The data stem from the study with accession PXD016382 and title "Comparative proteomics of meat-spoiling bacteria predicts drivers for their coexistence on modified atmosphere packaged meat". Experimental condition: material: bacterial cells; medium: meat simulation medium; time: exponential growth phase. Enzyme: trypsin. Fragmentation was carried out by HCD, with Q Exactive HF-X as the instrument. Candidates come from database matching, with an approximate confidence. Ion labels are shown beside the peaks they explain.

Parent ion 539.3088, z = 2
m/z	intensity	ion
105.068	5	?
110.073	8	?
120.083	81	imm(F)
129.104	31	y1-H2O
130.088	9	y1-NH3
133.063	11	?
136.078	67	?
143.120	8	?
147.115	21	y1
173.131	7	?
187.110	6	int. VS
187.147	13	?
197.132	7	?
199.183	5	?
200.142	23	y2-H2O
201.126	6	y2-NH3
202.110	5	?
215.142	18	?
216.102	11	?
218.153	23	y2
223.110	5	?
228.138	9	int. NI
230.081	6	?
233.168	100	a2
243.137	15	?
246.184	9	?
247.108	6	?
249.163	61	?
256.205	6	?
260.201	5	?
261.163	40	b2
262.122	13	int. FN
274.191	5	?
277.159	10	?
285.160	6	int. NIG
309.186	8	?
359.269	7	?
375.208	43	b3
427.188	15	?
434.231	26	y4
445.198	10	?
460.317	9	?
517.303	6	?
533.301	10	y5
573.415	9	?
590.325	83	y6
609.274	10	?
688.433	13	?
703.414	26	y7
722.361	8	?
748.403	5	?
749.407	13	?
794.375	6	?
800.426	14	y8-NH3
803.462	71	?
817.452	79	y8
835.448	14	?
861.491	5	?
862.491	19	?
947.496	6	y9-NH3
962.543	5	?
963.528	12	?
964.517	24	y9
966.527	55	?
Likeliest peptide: LFNIGVSEAK
P(correct): 0.99
Other possibilities: none in contention
Modified residues: none | Elemental formula: C49H80N12O15 | Intensity explained: 53% | Cleavages seen: 8 of 9 | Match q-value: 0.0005